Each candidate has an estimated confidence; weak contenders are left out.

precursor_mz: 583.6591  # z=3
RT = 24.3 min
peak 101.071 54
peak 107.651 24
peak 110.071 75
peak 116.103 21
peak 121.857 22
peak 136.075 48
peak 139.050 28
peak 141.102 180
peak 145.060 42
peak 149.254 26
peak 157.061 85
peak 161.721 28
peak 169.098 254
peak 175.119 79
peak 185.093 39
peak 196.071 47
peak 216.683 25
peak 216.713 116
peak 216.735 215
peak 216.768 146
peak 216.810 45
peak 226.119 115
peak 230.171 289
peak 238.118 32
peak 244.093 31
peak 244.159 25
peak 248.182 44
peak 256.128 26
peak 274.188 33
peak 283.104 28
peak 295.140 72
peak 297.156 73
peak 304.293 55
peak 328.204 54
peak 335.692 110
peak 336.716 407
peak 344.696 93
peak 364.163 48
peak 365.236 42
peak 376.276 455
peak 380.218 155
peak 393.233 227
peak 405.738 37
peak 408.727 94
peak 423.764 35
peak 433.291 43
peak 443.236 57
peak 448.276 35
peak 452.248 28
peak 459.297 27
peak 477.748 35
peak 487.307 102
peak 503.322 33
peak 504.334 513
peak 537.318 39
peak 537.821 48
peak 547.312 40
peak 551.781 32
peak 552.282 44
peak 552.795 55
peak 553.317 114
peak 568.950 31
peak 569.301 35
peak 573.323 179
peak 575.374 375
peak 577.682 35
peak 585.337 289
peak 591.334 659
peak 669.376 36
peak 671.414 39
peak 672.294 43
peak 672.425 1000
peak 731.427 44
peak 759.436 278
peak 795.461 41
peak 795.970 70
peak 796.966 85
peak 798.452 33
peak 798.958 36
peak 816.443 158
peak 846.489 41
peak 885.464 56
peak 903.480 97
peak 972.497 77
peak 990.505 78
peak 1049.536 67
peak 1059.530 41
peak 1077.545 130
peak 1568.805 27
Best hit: [TMT6plex]-YPTPAGSSSPAQK[TMT6plex] (0.99)
PTMs: a TMT 6/10/11-plex tag on the N-terminus and a TMT 6/10/11-plex tag on K13 | Chemical formula: C72[13C]8H127N17[15N]2O24 | Calculated monoisotopic mass: 1747.9510 Da | Precursor error: +2.5 ppm | Intensity explained: 62% | Bond coverage: 9 of 12 | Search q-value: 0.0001 | Protein: Poly (ADP-ribose) polymerase family, member 9 (Parp9, A0A8I6AD67) | Protein's organism: Rattus norvegicus
Explained peaks: {"y1": 376.276, "y2": 504.334, "y3": 575.374, "y4": 672.425, "y4^2+": 336.716, "y6": 846.489, "b1": 393.233, "b3": 591.334, "b6": 816.443, "b7": 903.480, "b8": 990.505, "b9": 1077.545, "y2-NH3": 487.307, "y2-NH3^2+": 244.159, "y4-NH3^2+": 328.204, "b3-H2O": 573.323, "b7-H2O": 885.464, "b8-H2O": 972.497, "b9-H2O": 1059.530, "a1": 365.236, "int. PA-CO": 141.102, "int. GS": 145.060, "int. PA": 169.098, "int. SP": 185.093, "int. PAG": 226.119, "int. SPA-H2O": 238.118, "int. SPA": 256.128, "int. PAQ": 297.156, "immonium Q": 101.071, "immonium Y": 136.075, "cleaved tag": 230.171}

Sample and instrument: Species of origin: Rattus norvegicus. Recorded for this sample: material: adenohypophysis; multiplexed conditions: negative control and GnRH (gonadorelin) treated. Cleavage enzyme: trypsin. Which instrument and fragmentation? Q Exactive HF and HCD.